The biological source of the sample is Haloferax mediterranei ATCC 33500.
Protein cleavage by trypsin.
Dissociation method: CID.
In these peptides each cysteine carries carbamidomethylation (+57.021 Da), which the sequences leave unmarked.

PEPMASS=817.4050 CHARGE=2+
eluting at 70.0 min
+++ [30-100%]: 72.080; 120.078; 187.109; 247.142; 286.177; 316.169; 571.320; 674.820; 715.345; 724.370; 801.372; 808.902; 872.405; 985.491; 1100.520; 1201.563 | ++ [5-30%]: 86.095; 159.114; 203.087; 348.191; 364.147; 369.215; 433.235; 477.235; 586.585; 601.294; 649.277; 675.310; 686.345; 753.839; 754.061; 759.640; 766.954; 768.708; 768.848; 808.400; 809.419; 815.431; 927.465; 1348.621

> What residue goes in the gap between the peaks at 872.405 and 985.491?
Observed difference: 113.086. Matching residue: leucine or isoleucine (L/I). Residue mass: 113.084.

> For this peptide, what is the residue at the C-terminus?
R, arginine.

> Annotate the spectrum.
72.080 Imm-V, 86.095 Imm-L/I, 120.078 Imm-F, 159.114 a2, 187.109 b2, 247.142 VF internal, 286.177 b3, 348.191 VFT internal, 364.147 FTN[Deamidated] internal, 477.235 FTN[Deamidated]L internal, 571.320 y5, 601.294 y11²⁺, 674.820 y12²⁺, 686.345 y6, 715.345 y13-H2O²⁺, 724.370 y13²⁺, 801.372 y7, 808.400 p-H2O²⁺, 808.902 p-NH3²⁺, 815.431 b8-H2O, 872.405 y8, 985.491 y9, 1100.520 y10, 1201.563 y11, 1348.621 y12

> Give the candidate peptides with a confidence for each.
SVVFTN[Deamidated]LADDPAVER
Confidence in the match: secure

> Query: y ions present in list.
y5, y6, y7, y8, y9, y10, y11, y12 and y13.

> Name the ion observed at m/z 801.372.
m/z 801.372 is labelled y7, which refers to the last 7 residues (DDPAVER), charge 1+.

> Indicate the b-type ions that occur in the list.
b2 and b3.

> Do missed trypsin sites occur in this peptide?
Zero missed sites.